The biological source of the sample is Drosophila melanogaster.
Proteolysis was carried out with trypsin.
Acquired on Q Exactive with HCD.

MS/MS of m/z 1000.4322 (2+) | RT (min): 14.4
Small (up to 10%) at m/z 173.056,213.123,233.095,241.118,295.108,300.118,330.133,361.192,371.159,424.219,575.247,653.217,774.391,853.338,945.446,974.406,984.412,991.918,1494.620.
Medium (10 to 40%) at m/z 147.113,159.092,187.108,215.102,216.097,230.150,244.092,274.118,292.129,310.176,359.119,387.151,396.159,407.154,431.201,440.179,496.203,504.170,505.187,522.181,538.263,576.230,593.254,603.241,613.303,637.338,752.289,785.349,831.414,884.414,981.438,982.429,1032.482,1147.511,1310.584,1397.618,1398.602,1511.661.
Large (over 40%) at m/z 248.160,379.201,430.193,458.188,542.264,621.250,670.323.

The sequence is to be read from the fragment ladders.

With a charge of 2+, the precursor at m/z 1000.4322 amounts to 1998.850 Da as a neutral molecule.

Here is the y series, read from the C-terminus and starting from water plus a proton (19.018):
y1 147.113: +128.095 = K
y2 310.176: +163.063 = Y
y3 424.219: +114.043 = N
y4 538.263: +114.044 = N
y5 637.338: +99.075 = V
y6 774.391: +137.053 = H
y7 831.414: +57.023 = G
y8 945.446: +114.032 = N
y9 1032.482: +87.036 = S
y10 1147.511: +115.029 = D
y11 1310.584: +163.073 = Y
y12 1397.618: +87.034 = S
y13 1511.661: +114.043 = N
The whole peptide (MH+) lies 488.20 above the last y ion, matching unidentified residues

b ladder from the N-terminus, baseline proton = 1.007:
b2 274.118: +273.111 = possibly S + W (order not shown)
b? 603.241: +329.123 = unidentified residues
b? 853.338: +250.097 = possibly C + F, or S + Y (order not shown)

Across the two ladders, b 274.118 to the complement of y 1511.661: 215.09 = possibly N + T, or Q + S (order not shown)

Partial sequence: <gap 273.111><gap 215.09>NSYDSNGHVNNYK.

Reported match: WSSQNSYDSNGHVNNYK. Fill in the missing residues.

273.111 = WS (calculated 273.111)
215.09 = SQ (calculated 215.091)
Its calculated mass is 1998.846 Da, and the precursor gives 1998.850.

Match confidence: confident, 99%
Assigned peaks: 147.113 y1; 159.092 imm. W; 274.118 b2; 310.176 y2; 396.159 internal SNGH; 424.219 y3; 538.263 y4; 603.241 b5; 637.338 y5; 774.391 y6; 831.414 y7; 853.338 b7; 945.446 y8; 991.918 precursor-NH3^2; 1032.482 y9; 1147.511 y10; 1310.584 y11; 1397.618 y12; 1494.620 y13-NH3; 1511.661 y13